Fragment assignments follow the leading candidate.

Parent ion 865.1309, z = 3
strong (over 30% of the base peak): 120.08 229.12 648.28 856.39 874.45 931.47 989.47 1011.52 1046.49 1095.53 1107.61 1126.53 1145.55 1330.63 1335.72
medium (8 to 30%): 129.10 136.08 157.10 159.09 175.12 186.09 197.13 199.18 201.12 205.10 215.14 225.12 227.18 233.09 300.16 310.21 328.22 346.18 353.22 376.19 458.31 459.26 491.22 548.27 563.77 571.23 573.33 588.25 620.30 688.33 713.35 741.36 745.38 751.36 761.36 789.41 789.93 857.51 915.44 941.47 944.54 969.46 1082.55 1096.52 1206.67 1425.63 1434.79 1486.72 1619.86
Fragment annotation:
y(8): 857.51
y(9) +S: 944.54
y(10) +Y: 1107.61
y(11) +V: 1206.67
y(12) +E: 1335.72
y(13) +V: 1434.79
y(15) +NA: 1619.86
y(19)++: 1011.52
b(2) +II: 227.18
b(3) +T: 328.22
b(4) +M: 459.26
y(1)-H2O: 129.10
b(3)-H2O: 310.21
a(2): 199.18
int. ITM: 346.18
imm. Y: 136.08
Putative peptide: IITMLPSSMNAVEVYSGANGILK[Carbamidomethyl]K, doubtful, 35%

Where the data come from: Sample source (organism): Mus musculus. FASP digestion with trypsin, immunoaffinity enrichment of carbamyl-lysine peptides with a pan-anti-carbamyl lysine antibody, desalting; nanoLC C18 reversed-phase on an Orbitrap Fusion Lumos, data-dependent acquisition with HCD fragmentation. The sample: material: liver; extract: carbamyl-lysine peptide immunoenrichment. Enzyme used for proteolysis: trypsin. Run on Orbitrap Fusion Lumos, fragmented with HCD.